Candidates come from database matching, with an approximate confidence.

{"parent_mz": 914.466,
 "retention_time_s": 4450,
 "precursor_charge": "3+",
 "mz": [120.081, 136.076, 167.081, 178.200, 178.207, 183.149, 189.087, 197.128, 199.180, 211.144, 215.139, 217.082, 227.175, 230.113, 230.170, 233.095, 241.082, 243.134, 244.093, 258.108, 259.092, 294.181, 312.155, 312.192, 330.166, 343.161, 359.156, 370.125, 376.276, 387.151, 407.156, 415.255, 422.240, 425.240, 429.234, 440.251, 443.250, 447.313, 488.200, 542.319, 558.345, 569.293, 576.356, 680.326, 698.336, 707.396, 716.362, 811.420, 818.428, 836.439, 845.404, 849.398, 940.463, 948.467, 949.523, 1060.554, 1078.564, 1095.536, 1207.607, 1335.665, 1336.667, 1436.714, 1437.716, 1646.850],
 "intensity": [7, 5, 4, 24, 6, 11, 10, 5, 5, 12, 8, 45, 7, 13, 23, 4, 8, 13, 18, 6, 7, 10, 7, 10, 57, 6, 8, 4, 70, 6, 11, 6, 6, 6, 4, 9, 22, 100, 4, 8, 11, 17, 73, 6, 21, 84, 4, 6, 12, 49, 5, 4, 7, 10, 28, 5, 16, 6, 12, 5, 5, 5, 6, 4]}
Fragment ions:
- y1 +K(+229.16), 376.276
- y2 +A, 447.313
- y3 +E, 576.356
- y4 +M, 707.396
- y5 +E, 836.439
- y6 +L, 949.523
- y7 +E, 1078.564
- y8 +E, 1207.607
- y9 +Q, 1335.665
- y10 +T, 1436.714
- y12 +PL, 1646.850
- b2 +SE, 217.082
- b3 +L, 330.166
- b4 +L, 443.250
- b5 +V, 542.319
- b8 +DQY, 948.467
- b9 +F, 1095.536
- y3-H2O, 558.345
- y5-H2O, 818.428
- y7-H2O, 1060.554
- b3-H2O, 312.155
- b4-H2O, 425.240
- a2, 189.087
- a4, 415.255
- int. PL-CO, 183.149
- int. LT-H2O, 197.128
- int. LL-CO, 199.180
- int. PL, 211.144
- int. LT, 215.139
- int. LL, 227.175
- int. TQ, 230.113
- int. EE-H2O, 241.082
- int. EL, 243.134
- int. DQ, 244.093
- int. QE, 258.108
- int. EE, 259.092
- int. PLT-H2O, 294.181
- int. PLT, 312.192
- int. VDQ, 343.161
- int. TQE, 359.156
- int. QEE, 387.151
- int. DQY, 407.156
- int. PLTQ, 440.251
- int. TQEE, 488.200
- int. PLTQE, 569.293
- int. PLTQEE, 698.336
- immonium F, 120.081
- immonium Y, 136.076
- tag ion, 230.170
- y9 isotope, 1336.667
- y10 isotope, 1437.716
Possible peptides:
1) SELLVDQYFPLTQEELEMEAK(+229.16) | firm, 99%
Matched intensity: 91%
Bond coverage: 16 of 20
Neutral mass: 2740.376 Da
Stretches of unproven order: S1-E2, D6-Y8, P10-L11

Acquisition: The sample comes from Mus musculus. Sample conditions: run type: fraction series; material: liver; genotype: Hlcs floxed; time: 24 h fasted; tmt mix: eGFP-injected control and iCre-injected Hlcs liver knockout; fraction: 19. The digesting enzyme was trypsin. Peptides were fragmented with HCD and the spectra were recorded on Orbitrap Fusion Lumos.